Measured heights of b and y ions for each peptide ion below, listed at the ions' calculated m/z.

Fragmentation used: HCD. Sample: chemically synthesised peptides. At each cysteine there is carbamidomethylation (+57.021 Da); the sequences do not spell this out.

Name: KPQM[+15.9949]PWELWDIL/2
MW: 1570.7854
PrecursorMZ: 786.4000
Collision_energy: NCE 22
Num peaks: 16
226.155 1 b2
245.186 12 y2
360.213 4 y3
501.249 8 b4
513.758 5 b8++
546.292 5 y4
606.797 11 b9++
659.376 2 y5
664.311 100 b10++
720.853 61 b11++
784.381 4 b6
913.424 9 b7
1026.508 20 b8
1071.551 2 y8
1212.587 12 b9
1327.614 29 b10

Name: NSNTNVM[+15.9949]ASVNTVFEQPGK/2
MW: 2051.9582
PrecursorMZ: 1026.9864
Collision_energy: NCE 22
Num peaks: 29
202.082 5 b2
301.187 100 y3
417.173 13 b4
429.246 21 y4
531.216 11 b5
558.288 13 y5
630.284 39 b6
705.357 58 y6
777.320 16 b7
804.425 11 y7
848.357 16 b8
869.427 11 y16++
905.473 11 y8
926.449 16 y17++
935.389 5 b9
969.965 8 y18++
1019.516 29 y9
1034.457 11 b10
1118.584 16 y10
1148.500 3 b11
1205.616 42 y11
1276.653 37 y12
1348.616 16 b13
1423.689 68 y13
1522.757 13 y14
1624.727 11 b15
1636.800 13 y15
1737.848 5 y16
1752.786 29 b16

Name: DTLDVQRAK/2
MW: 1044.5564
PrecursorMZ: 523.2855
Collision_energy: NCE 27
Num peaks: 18
147.113 10 y1
217.082 53 b2
218.150 7 y2
301.193 8 y5++
330.166 10 b3
358.706 13 y6++
374.251 14 y3
414.714 5 b7++
415.248 89 y7++
445.193 36 b4
465.772 72 y8++
502.310 46 y4
544.261 7 b5
601.378 57 y5
716.405 100 y6
828.421 6 b7
829.489 40 y7
899.458 9 b8

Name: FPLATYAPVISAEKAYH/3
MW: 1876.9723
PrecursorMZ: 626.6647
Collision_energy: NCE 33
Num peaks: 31
156.077 100 y1
245.128 36 b2
319.140 22 y2
324.161 2 y5++
358.213 12 b3
359.680 6 y6++
390.177 18 y3
403.196 20 y7++
429.250 12 b4
459.738 14 y8++
509.272 3 y9++
518.272 18 y4
530.297 7 b5
557.798 49 y10++
593.317 16 y11++
647.315 16 y5
674.848 6 y12++
693.361 12 b6
718.352 20 y6
725.372 7 y13++
760.891 8 y14++
764.398 49 b7
805.384 58 y7
817.433 3 y15++
861.451 3 b8
918.468 31 y8
960.519 19 b9
1017.536 7 y9
1114.589 35 y10
1185.626 6 y11
1348.690 2 y12

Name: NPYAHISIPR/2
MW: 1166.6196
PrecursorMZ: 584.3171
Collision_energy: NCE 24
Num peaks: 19
175.119 5 y1
212.103 16 b2
272.172 32 y2
361.719 15 y6++
375.166 34 b3
385.256 11 y3
397.238 8 y7++
446.203 29 b4
472.288 46 y4
478.769 70 y8++
527.296 100 y9++
583.262 21 b5
585.372 38 y5
696.346 23 b6
722.431 75 y6
783.378 7 b7
793.468 64 y7
896.462 9 b8
956.531 22 y8

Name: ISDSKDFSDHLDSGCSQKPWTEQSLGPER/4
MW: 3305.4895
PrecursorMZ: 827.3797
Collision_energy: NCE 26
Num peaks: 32
175.119 14 y1
201.123 29 b2
458.236 43 y4
566.749 86 b10++
571.320 14 y5
623.291 43 b11++
650.320 86 y11++
658.352 29 y6
680.804 57 b12++
714.367 29 y12++
724.320 14 b13++
764.339 29 b20+++
771.362 29 y20+++
786.410 43 y7
832.846 14 b15++
876.362 14 b16++
915.453 29 y8
926.080 29 y24+++
930.439 29 y16++
940.392 43 b17++
969.435 29 b26+++
973.955 43 y17++
995.432 29 b9
997.789 14 y26+++
1004.439 29 b18++
1016.501 43 y9
1031.468 100 y18++
1036.132 43 y27+++
1088.010 29 y19++
1132.491 14 b10
1202.580 14 y10
1299.633 100 y11

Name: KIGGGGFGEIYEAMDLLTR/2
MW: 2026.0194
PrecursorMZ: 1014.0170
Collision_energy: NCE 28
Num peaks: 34
175.119 23 y1
242.186 15 b2
276.167 22 y2
299.208 8 b3
356.229 7 b4
389.251 21 y3
413.251 10 b5
470.272 12 b6
502.335 100 y4
617.341 51 b7
674.362 9 b8
748.402 23 y6
763.353 7 b15++
803.405 37 b9
819.439 53 y7
819.895 3 b16++
893.427 45 y17++
916.489 42 b10
926.961 2 b18++
948.482 51 y8
949.969 58 y18++
1079.552 18 b11
1111.545 91 y9
1208.595 19 b12
1224.629 53 y10
1279.632 7 b13
1353.672 17 y11
1410.693 49 y12
1525.699 30 b15
1557.762 12 y13
1614.783 9 y14
1671.805 4 y15
1785.848 23 y17
1898.932 3 y18

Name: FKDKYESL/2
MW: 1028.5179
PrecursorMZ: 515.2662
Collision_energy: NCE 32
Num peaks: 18
132.102 43 y1
219.134 67 y2
260.150 1 b4++
276.171 22 b2
341.682 2 b5++
348.177 2 y3
391.198 13 b3
406.203 9 b6++
441.732 44 y7++
449.719 19 b7++
511.240 10 y4
519.293 9 b4
639.335 14 y5
682.356 9 b5
754.362 100 y6
811.398 27 b6
882.457 36 y7
898.430 17 b7

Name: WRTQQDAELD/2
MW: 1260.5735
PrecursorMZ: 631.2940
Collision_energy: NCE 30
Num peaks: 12
134.045 7 y1
247.129 39 y2
343.188 5 b2
376.171 3 y3
408.193 11 b6++
443.712 11 b7++
508.233 11 b8++
572.294 6 b4
700.353 10 b5
815.379 21 b6
886.417 23 b7
1015.459 100 b8

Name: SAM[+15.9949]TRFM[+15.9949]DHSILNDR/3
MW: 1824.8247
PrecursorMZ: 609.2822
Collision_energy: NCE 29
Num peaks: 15
159.076 23 b2
175.119 62 y1
404.189 15 y3
427.728 31 y7++
517.273 62 y4
555.229 31 b9++
598.745 38 b10++
630.357 62 y5
632.293 8 y10++
655.287 8 b11++
717.389 100 y6
760.867 23 y12++
826.364 23 b14++
834.385 15 y13++
972.391 15 b8

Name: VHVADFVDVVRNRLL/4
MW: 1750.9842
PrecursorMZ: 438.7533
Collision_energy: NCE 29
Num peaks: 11
237.135 9 b2
336.203 5 b3
385.753 3 y6++
407.240 3 b4
435.288 15 y7++
492.801 100 y8++
515.330 1 y4
522.267 14 b5
542.335 26 y9++
615.870 4 y10++
669.336 14 b6

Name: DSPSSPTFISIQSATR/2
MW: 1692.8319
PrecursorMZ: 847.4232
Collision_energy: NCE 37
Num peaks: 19
175.119 13 y1
203.066 6 b2
276.167 5 y2
300.119 3 b3
347.204 5 y3
387.151 4 b4
434.236 16 y4
474.183 2 b5
562.294 19 y5
610.835 4 y11++
675.378 16 y6
746.394 1 y14++
762.410 86 y7
875.495 49 y8
1022.563 33 y9
1123.611 20 y10
1220.663 100 y11
1307.695 16 y12
1394.727 14 y13

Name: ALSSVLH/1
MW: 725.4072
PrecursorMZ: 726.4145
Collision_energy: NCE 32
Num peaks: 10
156.077 100 y1
185.128 16 b2
269.161 77 y2
272.160 11 b3
359.193 11 b4
368.229 13 y3
455.261 11 y4
458.261 35 b5
542.293 11 y5
571.345 8 b6

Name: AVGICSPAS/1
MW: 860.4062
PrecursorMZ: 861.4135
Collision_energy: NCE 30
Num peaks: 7
171.113 14 b2
274.140 100 y3
341.218 14 b4
361.172 50 y4
588.281 14 b6
685.334 7 b7
756.371 11 b8